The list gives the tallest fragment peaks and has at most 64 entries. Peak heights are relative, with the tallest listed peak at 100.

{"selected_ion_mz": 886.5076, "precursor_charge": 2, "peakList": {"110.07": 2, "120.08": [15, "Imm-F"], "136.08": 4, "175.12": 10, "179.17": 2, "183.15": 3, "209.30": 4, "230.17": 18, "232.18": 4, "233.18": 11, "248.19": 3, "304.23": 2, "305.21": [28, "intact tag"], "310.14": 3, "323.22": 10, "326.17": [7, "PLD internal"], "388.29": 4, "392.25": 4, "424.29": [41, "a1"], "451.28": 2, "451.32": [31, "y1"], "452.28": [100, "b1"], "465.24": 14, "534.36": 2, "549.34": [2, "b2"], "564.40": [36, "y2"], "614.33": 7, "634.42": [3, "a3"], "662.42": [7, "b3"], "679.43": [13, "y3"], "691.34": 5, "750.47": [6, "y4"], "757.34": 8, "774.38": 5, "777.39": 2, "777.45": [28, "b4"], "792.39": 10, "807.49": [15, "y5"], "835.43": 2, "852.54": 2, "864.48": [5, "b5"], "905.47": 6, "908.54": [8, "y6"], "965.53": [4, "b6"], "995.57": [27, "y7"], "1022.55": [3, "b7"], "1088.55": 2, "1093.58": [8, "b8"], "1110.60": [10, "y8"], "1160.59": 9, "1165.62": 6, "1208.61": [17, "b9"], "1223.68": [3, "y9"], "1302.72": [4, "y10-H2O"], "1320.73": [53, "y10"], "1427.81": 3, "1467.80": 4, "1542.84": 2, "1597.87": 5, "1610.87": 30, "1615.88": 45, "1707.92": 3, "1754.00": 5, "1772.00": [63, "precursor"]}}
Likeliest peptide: (tmtpro)-FPLDSTGADLK(tmtpro)
Reliability: 99%
Mods: a TMTpro tag on the N-terminus and a TMTpro tag on K11
Molecular formula: C68[13C]14H132N14[15N]4O24
Precursor mass error: -0.4 ppm
Matched intensity: 67%
Backbone bonds with an ion: 10 of 10
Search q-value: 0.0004
Protein: Ubiquitin domain-containing protein UBFD1 isoform X1 (UBFD1, A0A9F2R2N7)
Protein positions: 71-81
Taxon: Python bivittatus
Precursor neutral mass: 1771.001 Da

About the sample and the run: In terms of species, the sample is from Python bivittatus. Recorded for this sample: material: heart ventricle tissue; mixed: pooled feeding timepoints (TMT multiplex). The digest was prepared with trypsin. MS used: Q Exactive HF-X. Processing: isotope clusters collapsed and converted to charge 1; other peaks left as measured.